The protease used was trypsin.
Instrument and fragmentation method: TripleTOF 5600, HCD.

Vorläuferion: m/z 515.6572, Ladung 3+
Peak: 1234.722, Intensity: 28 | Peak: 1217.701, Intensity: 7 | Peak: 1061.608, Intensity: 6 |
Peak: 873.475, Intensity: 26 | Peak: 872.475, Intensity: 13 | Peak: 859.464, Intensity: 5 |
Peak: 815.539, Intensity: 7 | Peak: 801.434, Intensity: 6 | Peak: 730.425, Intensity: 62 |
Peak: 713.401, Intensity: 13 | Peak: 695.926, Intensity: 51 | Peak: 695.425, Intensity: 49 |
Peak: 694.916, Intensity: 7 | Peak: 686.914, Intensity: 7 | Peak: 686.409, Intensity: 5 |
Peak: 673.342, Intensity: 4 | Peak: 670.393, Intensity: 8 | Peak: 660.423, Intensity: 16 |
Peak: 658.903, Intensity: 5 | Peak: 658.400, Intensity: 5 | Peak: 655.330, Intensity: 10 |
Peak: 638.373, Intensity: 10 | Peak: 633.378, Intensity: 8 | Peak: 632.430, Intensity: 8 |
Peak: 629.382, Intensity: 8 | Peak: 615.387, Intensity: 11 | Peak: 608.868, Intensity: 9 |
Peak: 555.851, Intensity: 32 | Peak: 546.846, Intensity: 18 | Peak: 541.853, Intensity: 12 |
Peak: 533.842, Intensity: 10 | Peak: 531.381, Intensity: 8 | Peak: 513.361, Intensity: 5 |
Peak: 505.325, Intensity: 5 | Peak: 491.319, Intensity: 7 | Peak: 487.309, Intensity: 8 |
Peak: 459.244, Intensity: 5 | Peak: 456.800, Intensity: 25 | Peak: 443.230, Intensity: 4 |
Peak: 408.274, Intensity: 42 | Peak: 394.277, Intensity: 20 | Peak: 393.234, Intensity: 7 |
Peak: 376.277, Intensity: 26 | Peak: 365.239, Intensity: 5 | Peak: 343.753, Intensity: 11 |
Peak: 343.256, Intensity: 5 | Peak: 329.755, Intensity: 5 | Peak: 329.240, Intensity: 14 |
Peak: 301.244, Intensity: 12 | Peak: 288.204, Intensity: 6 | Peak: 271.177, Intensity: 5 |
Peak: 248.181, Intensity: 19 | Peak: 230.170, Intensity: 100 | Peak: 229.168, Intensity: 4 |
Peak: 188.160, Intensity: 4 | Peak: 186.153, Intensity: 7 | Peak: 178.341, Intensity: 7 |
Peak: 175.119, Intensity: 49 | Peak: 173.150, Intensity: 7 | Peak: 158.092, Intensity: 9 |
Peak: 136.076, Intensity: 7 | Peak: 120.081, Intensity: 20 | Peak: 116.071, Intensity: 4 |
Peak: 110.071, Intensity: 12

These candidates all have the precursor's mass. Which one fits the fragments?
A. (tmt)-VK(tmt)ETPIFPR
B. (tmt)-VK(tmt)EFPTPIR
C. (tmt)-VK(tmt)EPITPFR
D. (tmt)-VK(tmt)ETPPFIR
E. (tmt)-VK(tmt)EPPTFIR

Option E. Matched fragment ions of the b and y series: 9 for A, 10 for B, 10 for C, 11 for D and 14 for E.

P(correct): 99%
Fragment matches: 175.119 is y1, 288.204 is y2, 633.378 is y5, 730.425 is y6, 859.464 is y7, 608.868 is y8++, 329.240 is b1, 343.753 is b2++, 815.539 is b3, 408.274 is b3++, 456.800 is b4++, 505.325 is b5++, 555.851 is b6++, 629.382 is b7++, 158.092 is y1-NH3, 271.177 is y2-NH3, 713.401 is y6-NH3, 546.846 is b6-H2O++, 301.244 is a1, 443.230 is internal PPTF, 120.081 is imm. F, 230.170 is cleaved tag